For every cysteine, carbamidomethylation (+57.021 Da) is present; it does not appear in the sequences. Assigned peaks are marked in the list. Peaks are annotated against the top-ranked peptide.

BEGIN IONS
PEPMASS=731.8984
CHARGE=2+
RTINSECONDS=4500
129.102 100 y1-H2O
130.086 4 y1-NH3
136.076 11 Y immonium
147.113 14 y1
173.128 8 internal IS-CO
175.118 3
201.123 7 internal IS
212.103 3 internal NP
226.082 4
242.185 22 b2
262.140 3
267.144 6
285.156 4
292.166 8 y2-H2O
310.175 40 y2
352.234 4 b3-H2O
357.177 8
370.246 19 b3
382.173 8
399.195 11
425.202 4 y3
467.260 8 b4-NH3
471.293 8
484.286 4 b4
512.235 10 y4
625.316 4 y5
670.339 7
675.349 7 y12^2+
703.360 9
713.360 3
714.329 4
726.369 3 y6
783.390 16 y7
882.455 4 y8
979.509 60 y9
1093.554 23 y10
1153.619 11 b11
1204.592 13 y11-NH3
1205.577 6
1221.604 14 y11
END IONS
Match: IKQNPVGTISDYK
ID confidence: very high, 99%
Intensity explained: 83% | Measured neutral mass: 1461.782 Da | Stretches of unproven order: none

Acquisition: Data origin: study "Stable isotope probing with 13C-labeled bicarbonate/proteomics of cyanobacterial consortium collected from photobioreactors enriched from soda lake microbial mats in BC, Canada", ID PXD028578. Organism(s): Phormidium sp. OSCR. Proteolytic enzyme: trypsin. The peptide ions were fragmented by HCD; the mass spectrometer was Q Exactive.